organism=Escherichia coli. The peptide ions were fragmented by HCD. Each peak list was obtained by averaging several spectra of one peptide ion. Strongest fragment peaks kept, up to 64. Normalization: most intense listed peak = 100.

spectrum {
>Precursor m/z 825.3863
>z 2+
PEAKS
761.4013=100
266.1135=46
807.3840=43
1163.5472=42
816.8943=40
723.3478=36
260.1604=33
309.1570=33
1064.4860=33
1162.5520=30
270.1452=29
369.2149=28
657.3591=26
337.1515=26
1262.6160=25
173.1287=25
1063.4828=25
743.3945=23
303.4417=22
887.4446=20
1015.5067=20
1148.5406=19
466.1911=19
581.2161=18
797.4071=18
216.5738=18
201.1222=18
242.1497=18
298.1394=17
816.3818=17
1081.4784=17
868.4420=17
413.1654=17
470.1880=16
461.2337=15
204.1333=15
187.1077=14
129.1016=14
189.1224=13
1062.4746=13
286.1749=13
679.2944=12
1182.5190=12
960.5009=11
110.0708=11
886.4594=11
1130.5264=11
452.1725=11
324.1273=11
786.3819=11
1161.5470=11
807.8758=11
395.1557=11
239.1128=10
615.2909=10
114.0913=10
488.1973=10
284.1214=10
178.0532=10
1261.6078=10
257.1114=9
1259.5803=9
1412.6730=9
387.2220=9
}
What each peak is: 204.1333 y2 +GK, 461.2337 y5 +AAD, 657.3591 y7 +PV, 786.3819 y8 +E, 887.4446 y9 +T, 1015.5067 y10 +Q, 1162.5520 y11 +F, 488.1973 b5, 129.1016 y1-H2O, 284.1214 b3-H2O, 413.1654 b4-H2O, 470.1880 b5-H2O, 187.1077 a2, 816.3818 precursor-H2O++, 242.1497 int. VAA, 1163.5472 y11 isotope
Rank 1: VDSS[Acetyl]GFQTEPVAADGK (prob. 0.90)
Modified residues: acetylation on S4 | Theoretical neutral mass: 1648.7580 Da | Intensity explained: 23% | Cleavages seen: 7 of 15 | Residues the ladder does not order: V1-G5, P10-V11, A12-D14, G15-K16